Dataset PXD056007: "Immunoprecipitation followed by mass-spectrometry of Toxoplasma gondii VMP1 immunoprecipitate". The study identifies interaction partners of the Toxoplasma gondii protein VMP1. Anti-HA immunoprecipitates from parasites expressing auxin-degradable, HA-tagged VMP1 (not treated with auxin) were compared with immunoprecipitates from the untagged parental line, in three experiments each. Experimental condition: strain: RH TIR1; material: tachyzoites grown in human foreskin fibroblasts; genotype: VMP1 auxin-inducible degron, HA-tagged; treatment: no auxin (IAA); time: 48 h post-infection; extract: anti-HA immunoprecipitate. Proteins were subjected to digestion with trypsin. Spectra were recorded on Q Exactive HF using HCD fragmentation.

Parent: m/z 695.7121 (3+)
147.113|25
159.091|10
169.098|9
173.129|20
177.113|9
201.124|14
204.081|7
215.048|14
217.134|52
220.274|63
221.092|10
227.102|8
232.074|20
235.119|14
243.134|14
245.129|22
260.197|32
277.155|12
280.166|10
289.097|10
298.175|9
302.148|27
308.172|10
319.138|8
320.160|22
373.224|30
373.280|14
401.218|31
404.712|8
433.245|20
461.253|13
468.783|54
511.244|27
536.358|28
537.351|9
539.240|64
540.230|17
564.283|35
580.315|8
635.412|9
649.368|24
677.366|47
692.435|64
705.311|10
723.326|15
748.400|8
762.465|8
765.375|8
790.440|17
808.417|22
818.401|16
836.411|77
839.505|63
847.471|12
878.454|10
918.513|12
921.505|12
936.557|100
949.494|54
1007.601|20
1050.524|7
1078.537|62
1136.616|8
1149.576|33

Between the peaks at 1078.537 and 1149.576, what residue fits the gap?
A residue mass of 71.037, that of alanine (A), matches the observed gap of 71.039.

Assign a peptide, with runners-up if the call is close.
AC[Carbamidomethyl]GIHPSLLEAPFGVYLLK
Probability: 0.99
Close rivals: nothing close

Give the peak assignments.
936.557	y_8
836.411	b_8
692.435	y_6
539.240	b_5
839.505	y_7
1078.537	b_10
468.783	y_8²⁺
949.494	b_9
217.134	int PF-CO
677.366	int PFGVYL
564.283	int PFGVY
1149.576	b_11
260.197	y_2
401.218	int PFGV
511.244	a_5
302.148	int PFG
147.113	y_1
808.417	a_8
245.129	int PF
320.160	int GVY
232.074	b_2
1007.601	y_9
173.129	int SL-CO
433.245	int GVYL
818.401	b_8-H2O
723.326	b_7
243.134	int LE
235.119	int HP
201.124	int SL
373.280	y_3
277.155	int YL
921.505	a_9
280.166	int PSL-H2O
705.311	b_7-H2O
308.172	int GIH
289.097	b_3
169.098	int AP
298.175	int PSL
635.412	y_5
204.081	a_2

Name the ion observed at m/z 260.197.
Ion y_2 is the peak at m/z 260.197: the last 2 residues (LK), charge 1+.

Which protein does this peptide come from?
Rhoptry neck protein RON8 (TGVEG_306060, A0A125YRV5), residues 1889 to 1907 (not unique: other genes encoding it, 1).

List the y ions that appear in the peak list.
y1, y2, y3, y5, y6, y7, y8 and y9.

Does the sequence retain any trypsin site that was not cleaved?
The peptide contains none.